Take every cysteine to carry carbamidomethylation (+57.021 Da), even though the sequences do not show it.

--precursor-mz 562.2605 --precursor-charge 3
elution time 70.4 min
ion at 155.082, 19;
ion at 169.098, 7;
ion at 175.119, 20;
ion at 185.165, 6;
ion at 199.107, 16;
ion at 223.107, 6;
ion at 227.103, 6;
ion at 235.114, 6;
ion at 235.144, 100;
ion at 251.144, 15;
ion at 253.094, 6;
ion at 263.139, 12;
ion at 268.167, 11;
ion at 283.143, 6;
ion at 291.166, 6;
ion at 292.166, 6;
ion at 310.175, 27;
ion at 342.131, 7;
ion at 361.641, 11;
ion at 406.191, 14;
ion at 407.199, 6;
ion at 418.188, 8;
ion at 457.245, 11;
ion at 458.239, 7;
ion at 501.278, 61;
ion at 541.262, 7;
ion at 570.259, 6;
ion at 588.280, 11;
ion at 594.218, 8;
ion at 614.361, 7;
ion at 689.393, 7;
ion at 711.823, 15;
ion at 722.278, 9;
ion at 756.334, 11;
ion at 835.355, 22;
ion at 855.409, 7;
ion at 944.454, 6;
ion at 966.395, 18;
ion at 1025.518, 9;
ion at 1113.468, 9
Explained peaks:
- y2 +YK, 310.175
- y3 +F, 457.245
- y4 +M, 588.280
- y7 +DQL, 944.454
- y8++ +H, 541.262
- y11++ +PED, 711.823
- b2 +YV, 263.139
- y2-H2O, 292.166
- b8-H2O, 966.395
- a2, 235.144
- PED internal, 342.131
- PEDHD internal, 594.218
- PEDHDQ internal, 722.278
Putative peptide: YVPEDHDQLMFYK 0.99
Modifications: none
Calculated mass: 1683.7603 Da
Backbone bonds with an ion: 6 of 12
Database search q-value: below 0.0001
Protein: Pyruvate dehydrogenase E1 component (aceE, Q1LP44)
Organism: Cupriavidus metallidurans
Measured neutral mass: 1683.760 Da
Order taken from the database: Y1-V2, P3-D5, D7-L9, Y12-K13

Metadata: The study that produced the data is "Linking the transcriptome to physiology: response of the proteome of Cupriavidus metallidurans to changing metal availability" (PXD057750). The sample derives from Cupriavidus metallidurans CH34. The sample: medium: Tris-buffered mineral salt medium with sodium gluconate. The sample was digested using trypsin. The mass spectrometer used was Orbitrap Exploris 480, with HCD as the fragmentation method.